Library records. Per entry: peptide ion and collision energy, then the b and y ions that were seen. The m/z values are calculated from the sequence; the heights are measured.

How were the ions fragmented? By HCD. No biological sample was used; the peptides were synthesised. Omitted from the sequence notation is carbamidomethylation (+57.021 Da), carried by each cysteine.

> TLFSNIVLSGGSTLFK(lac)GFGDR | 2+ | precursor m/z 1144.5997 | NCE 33
> 175.119	27 [y1]
> 215.139	28 [b2]
> 347.167	10 [y3]
> 362.207	11 [b3]
> 449.239	3 [b4]
> 494.236	5 [y4]
> 551.257	30 [y5]
> 563.282	11 [b5]
> 676.366	18 [b6]
> 751.373	17 [y6]
> 775.435	7 [b7]
> 898.442	19 [y7]
> 1011.526	8 [y8]
> 1112.573	9 [y9]
> 1199.605	8 [y10]
> 1256.627	26 [y11]
> 1313.648	61 [y12]
> 1400.680	100 [y13]
> 1513.765	77 [y14]
> 1612.833	63 [y15]
> 1725.917	11 [y16]
> 1839.960	4 [y17]
> 1926.992	4 [y18]

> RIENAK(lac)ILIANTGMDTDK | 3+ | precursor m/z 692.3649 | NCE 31
> 147.113	36 [y1]
> 262.140	4 [y2]
> 363.187	15 [y3]
> 384.166	2 [y7 2+]
> 392.719	64 [b6 2+]
> 399.235	10 [b3]
> 449.261	34 [b7 2+]
> 478.214	15 [y4]
> 505.803	6 [b8 2+]
> 513.278	4 [b4]
> 533.248	2 [y10 2+]
> 589.790	22 [y11 2+]
> 609.255	1 [y5]
> 666.276	28 [y6]
> 767.324	30 [y7]
> 784.431	68 [b6]
> 881.367	28 [y8]
> 897.515	100 [b7]
> 952.404	74 [y9]
> 1010.599	65 [b8]
> 1065.488	13 [y10]
> 1123.683	10 [b9]
> 1178.572	19 [y11]
> 1194.720	13 [b10]
> 1291.656	3 [y12]

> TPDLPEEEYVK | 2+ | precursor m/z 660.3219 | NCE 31
> 147.113	47 [y1]
> 199.108	38 [b2]
> 246.181	18 [y2]
> 314.135	81 [b3]
> 409.245	9 [y3]
> 427.219	10 [b4]
> 447.216	20 [y7 2+]
> 538.287	24 [y4]
> 609.798	26 [y10 2+]
> 667.330	21 [y5]
> 782.357	2 [b7]
> 796.372	1 [y6]
> 893.425	100 [y7]
> 911.399	4 [b8]
> 1006.509	25 [y8]
> 1074.463	4 [b9]
> 1121.536	21 [y9]

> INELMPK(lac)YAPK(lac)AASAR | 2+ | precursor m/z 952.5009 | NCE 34
> 175.119	10 [y1]
> 228.134	14 [b2]
> 357.177	40 [b3]
> 404.225	1 [y4]
> 470.261	9 [b4]
> 475.262	2 [y5]
> 652.354	15 [y11 2+]
> 717.874	2 [y12 2+]
> 772.431	19 [y7]
> 843.468	13 [y8]
> 1006.532	17 [y9]
> 1061.534	4 [b8]
> 1206.648	4 [y10]
> 1303.700	100 [y11]
> 1434.741	19 [y12]
> 1547.825	3 [y13]

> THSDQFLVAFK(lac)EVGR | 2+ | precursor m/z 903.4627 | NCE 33
> 175.119	15 [y1]
> 232.140	9 [y2]
> 239.114	100 [b2]
> 326.146	18 [b3]
> 331.209	15 [y3]
> 415.196	1 [b7 2+]
> 441.173	14 [b4]
> 460.251	9 [y4]
> 569.231	14 [b5]
> 660.367	11 [y5]
> 716.300	17 [b6]
> 807.436	22 [y6]
> 829.384	14 [b7]
> 852.939	11 [y14 2+]
> 878.473	62 [y7]
> 928.452	9 [b8]
> 977.541	52 [y8]
> 999.489	5 [b9]
> 1090.625	51 [y9]
> 1146.558	2 [b10]
> 1237.694	42 [y10]
> 1346.674	2 [b11]
> 1365.753	33 [y11]
> 1475.717	1 [b12]
> 1480.779	33 [y12]
> 1567.812	97 [y13]

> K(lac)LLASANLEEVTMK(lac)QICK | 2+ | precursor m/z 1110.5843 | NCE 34
> 147.113	15 [y1]
> 314.207	76 [b2]
> 427.292	100 [b3]
> 498.329	14 [b4]

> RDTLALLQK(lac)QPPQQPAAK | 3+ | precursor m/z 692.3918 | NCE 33
> 147.113	8 [y1]
> 218.150	9 [y2]
> 289.187	1 [y3]
> 335.698	1 [b6 2+]
> 370.208	8 [y7 2+]
> 373.183	1 [b3]
> 386.240	18 [y4]
> 392.240	2 [b7 2+]
> 418.735	30 [y8 2+]
> 486.267	4 [b4]
> 514.298	2 [y5]
> 556.327	16 [b9 2+]
> 557.304	14 [b5]
> 670.388	34 [b6]
> 739.410	17 [y7]
> 783.472	26 [b7]
> 836.462	100 [y8]
> 911.531	38 [b8]
> 964.521	7 [y9]
> 1111.647	10 [b9]
> 1164.637	4 [y10]
> 1239.706	19 [b10]

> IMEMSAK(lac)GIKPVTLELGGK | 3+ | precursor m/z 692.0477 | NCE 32
> 131.081	18 [y3 2+]
> 147.113	11 [y1]
> 204.134	24 [y2]
> 245.132	58 [b2]
> 261.156	34 [y3]
> 374.174	22 [b3]
> 374.240	26 [y4]
> 457.271	4 [y9 2+]
> 503.282	15 [y5]
> 505.215	1 [b4]
> 517.256	1 [b9 2+]
> 521.319	8 [y10 2+]
> 577.861	2 [y11 2+]
> 606.372	4 [y12 2+]
> 616.366	5 [y6]
> 629.830	1 [b11 2+]
> 663.284	1 [b6]
> 706.430	17 [y13 2+]
> 717.414	9 [y7]
> 741.948	15 [y14 2+]
> 785.464	40 [y15 2+]
> 816.483	1 [y8]
> 850.984	54 [y16 2+]
> 863.400	2 [b7]
> 907.494	14 [b16 2+]
> 913.535	46 [y9]
> 915.506	100 [y17 2+]
> 920.422	3 [b8]
> 936.004	1 [b17 2+]
> 964.515	2 [b18 2+]
> 981.026	39 [y18 2+]
> 1041.630	18 [y10]
> 1154.714	3 [y11]
> 1161.601	2 [b10]
> 1211.736	14 [y12]
> 1411.852	2 [y13]
> 1458.770	1 [b13]
> 1569.921	2 [y15]
> 1700.896	3 [b15]

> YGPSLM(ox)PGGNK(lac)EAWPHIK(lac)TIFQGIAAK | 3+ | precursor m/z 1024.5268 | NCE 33
> 147.113	21 [y1]
> 218.150	26 [y2]
> 221.092	5 [b2]
> 289.187	35 [y3]
> 318.145	5 [b3]
> 402.271	9 [y4]
> 405.177	8 [b4]
> 459.293	28 [y5]
> 518.261	11 [b5]
> 587.351	12 [y6]
> 665.296	19 [b6]
> 699.909	9 [y12 2+]
> 734.420	28 [y7]
> 748.435	27 [y13 2+]
> 841.475	4 [y14 2+]
> 847.504	12 [y8]
> 876.993	3 [y15 2+]
> 948.551	23 [y9]
> 1041.573	3 [y17 2+]
> 1127.105	6 [y19 2+]
> 1148.667	43 [y10]
> 1155.616	10 [y20 2+]
> 1169.580	4 [b20 2+]
> 1204.142	100 [y21 2+]
> 1261.751	22 [y11]
> 1277.660	11 [y22 2+]
> 1390.631	3 [b13]
> 1398.810	14 [y12]
> 1495.863	77 [y13]
> 1681.942	12 [y14]
> 1752.979	7 [y15]

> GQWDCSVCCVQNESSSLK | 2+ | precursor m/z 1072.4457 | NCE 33
> 147.113	20 [y1]
> 186.087	100 [b2]
> 260.197	17 [y2]
> 347.229	33 [y3]
> 434.261	32 [y4]
> 521.293	46 [y5]
> 650.336	17 [y6]
> 764.378	49 [y7]
> 892.437	45 [y8]
> 991.505	19 [y9]
> 1151.536	24 [y10]
> 1311.567	55 [y11]
> 1410.635	18 [y12]

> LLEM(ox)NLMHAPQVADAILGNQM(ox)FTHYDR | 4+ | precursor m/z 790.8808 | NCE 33
> 175.119	77 [y1]
> 227.175	100 [b2]
> 290.146	29 [y2]
> 453.209	37 [y3]
> 590.268	35 [y4]
> 647.818	22 [b11 2+]
> 691.316	34 [y5]
> 699.317	59 [y11 2+]
> 838.384	39 [y6]
> 1284.543	72 [y10]
> 1397.627	32 [y11]

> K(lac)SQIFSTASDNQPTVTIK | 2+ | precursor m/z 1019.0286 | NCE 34
> 147.113	16 [y1]
> 260.197	7 [y2]
> 288.155	47 [b2]
> 361.245	28 [y3]
> 416.214	100 [b3]
> 460.313	8 [y4]
> 529.298	26 [b4]
> 561.361	4 [y5]
> 658.413	84 [y6]
> 676.366	5 [b5]
> 786.472	5 [y7]
> 900.515	14 [y8]
> 1015.542	10 [y9]
> 1102.574	28 [y10]
> 1173.611	26 [y11]
> 1274.659	25 [y12]
> 1361.691	39 [y13]
> 1508.759	38 [y14]
> 1621.843	6 [y15]

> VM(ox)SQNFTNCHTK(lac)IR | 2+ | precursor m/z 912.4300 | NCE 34
> 175.119	100 [y1]
> 247.111	86 [b2]
> 288.203	30 [y2]
> 488.319	71 [y3]
> 589.367	64 [y4]
> 726.426	59 [y5]

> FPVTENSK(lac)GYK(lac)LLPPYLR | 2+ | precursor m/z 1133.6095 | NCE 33
> 175.119	10 [y1]
> 245.128	16 [b2]
> 288.203	3 [y2]
> 344.197	5 [b3]
> 445.245	5 [b4]
> 451.266	1 [y3]
> 548.319	8 [y4]
> 574.287	3 [b5]
> 598.285	1 [b10 2+]
> 645.372	100 [y5]
> 646.374	29 [y10 2+]
> 688.330	3 [b6]
> 758.456	13 [y6]
> 775.362	2 [b7]
> 871.540	9 [y7]
> 975.478	2 [b8]
> 1032.500	2 [b9]
> 1071.656	11 [y8]
> 1195.563	1 [b10]
> 1234.719	5 [y9]
> 1291.741	27 [y10]
> 1395.679	1 [b11]
> 1491.857	8 [y11]
> 1508.763	1 [b12]
> 1578.889	8 [y12]
> 1692.932	8 [y13]
> 1821.974	5 [y14]
> 1923.022	6 [y15]